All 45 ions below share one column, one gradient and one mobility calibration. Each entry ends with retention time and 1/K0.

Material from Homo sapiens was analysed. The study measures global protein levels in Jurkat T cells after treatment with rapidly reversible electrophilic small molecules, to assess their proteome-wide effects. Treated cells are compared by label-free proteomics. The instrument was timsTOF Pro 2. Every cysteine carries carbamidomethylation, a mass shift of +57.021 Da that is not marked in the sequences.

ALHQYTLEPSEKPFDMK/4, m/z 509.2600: 28.6 min, 1/K0 0.843
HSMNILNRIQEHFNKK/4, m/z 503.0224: 27.4 min, 1/K0 0.792
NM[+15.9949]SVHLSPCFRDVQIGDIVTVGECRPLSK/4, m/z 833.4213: 36.2 min, 1/K0 1.056
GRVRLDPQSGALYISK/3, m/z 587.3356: 27.0 min, 1/K0 0.869
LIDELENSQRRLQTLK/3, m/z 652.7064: 29.2 min, 1/K0 0.906
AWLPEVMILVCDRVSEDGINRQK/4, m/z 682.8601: 45.9 min, 1/K0 0.923
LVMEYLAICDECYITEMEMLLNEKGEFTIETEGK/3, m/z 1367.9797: 55.7 min, 1/K0 1.205
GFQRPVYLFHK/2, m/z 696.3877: 27.1 min, 1/K0 0.995
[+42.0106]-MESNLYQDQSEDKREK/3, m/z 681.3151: 23.5 min, 1/K0 0.922
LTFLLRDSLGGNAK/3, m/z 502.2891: 34.1 min, 1/K0 0.757
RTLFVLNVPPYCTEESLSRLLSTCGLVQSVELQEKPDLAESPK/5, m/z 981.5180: 48.1 min, 1/K0 1.165
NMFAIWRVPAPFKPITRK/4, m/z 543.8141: 37.9 min, 1/K0 0.796
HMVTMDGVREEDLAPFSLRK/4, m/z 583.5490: 31.8 min, 1/K0 0.886
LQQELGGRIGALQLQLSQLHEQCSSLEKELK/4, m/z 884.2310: 38.9 min, 1/K0 1.065
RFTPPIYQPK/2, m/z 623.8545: 25.9 min, 1/K0 0.984
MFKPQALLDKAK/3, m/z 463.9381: 27.7 min, 1/K0 0.774
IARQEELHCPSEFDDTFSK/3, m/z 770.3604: 26.8 min, 1/K0 0.933
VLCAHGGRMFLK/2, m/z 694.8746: 22.9 min, 1/K0 1.027
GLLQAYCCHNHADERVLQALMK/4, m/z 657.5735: 34.4 min, 1/K0 0.904
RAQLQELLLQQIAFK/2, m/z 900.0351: 42.1 min, 1/K0 1.136
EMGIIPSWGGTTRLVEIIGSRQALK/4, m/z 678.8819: 44.1 min, 1/K0 0.912
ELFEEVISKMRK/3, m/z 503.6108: 35.3 min, 1/K0 0.775
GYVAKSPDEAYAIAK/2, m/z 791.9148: 24.2 min, 1/K0 1.113
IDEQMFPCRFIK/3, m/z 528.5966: 34.0 min, 1/K0 0.755
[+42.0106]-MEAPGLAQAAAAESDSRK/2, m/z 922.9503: 32.7 min, 1/K0 1.213
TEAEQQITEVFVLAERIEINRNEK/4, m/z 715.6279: 45.3 min, 1/K0 0.907
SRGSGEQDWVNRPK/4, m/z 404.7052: 17.2 min, 1/K0 0.711
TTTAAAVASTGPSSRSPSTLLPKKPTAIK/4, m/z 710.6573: 25.3 min, 1/K0 1.028
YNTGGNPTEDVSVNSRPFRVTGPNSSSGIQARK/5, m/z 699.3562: 26.0 min, 1/K0 0.970
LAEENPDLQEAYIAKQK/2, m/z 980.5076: 26.4 min, 1/K0 1.180
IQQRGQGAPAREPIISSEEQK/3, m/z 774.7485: 19.3 min, 1/K0 0.931
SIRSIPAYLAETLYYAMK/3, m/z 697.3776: 49.9 min, 1/K0 0.976
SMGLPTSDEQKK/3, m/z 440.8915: 19.7 min, 1/K0 0.772
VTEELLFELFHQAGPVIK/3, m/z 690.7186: 47.7 min, 1/K0 0.943
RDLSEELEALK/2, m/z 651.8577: 31.8 min, 1/K0 0.988
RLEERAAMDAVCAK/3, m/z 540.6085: 20.9 min, 1/K0 0.852
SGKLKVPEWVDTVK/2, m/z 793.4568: 29.4 min, 1/K0 1.066
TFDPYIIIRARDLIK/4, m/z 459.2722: 40.4 min, 1/K0 0.721
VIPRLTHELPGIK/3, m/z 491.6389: 28.3 min, 1/K0 0.840
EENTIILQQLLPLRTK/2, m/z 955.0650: 42.2 min, 1/K0 1.178
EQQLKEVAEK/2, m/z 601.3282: 16.0 min, 1/K0 0.903
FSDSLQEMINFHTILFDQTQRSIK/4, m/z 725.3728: 44.4 min, 1/K0 0.969
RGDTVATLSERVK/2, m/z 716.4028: 20.5 min, 1/K0 1.022
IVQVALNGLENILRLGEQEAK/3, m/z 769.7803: 49.1 min, 1/K0 1.032
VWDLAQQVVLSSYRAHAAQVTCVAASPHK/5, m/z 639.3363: 37.7 min, 1/K0 0.920